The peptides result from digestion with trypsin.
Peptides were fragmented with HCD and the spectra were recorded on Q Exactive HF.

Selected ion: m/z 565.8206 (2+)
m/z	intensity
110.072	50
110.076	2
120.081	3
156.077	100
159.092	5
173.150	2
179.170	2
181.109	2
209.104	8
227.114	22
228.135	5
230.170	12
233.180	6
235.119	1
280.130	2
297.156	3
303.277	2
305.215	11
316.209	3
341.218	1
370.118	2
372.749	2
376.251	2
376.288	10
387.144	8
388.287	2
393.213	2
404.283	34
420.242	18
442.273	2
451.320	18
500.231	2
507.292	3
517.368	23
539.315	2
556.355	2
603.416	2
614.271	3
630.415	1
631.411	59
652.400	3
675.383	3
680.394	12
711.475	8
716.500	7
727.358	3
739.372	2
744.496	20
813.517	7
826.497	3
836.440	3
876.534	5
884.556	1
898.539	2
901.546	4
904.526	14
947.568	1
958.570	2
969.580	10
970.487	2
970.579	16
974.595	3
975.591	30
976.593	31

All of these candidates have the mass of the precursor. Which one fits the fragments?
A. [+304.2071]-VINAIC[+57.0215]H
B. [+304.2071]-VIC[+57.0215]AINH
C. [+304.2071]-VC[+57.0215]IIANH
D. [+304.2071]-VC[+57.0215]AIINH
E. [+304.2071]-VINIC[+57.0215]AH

Answer: E

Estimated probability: 0.99
Ion assignments:
- 110.072: H immonium
- 156.077: y1
- 209.104: y2-H2O
- 227.114: y2
- 228.135: internal-IN
- 305.215: whole tag
- 341.218: internal-INI
- 376.288: a1
- 387.144: y3
- 404.283: b1
- 500.231: y4
- 517.368: b2
- 603.416: a3
- 614.271: y5
- 631.411: b3
- 716.500: a4
- 727.358: y6
- 744.496: b4
- 876.534: a5
- 904.526: b5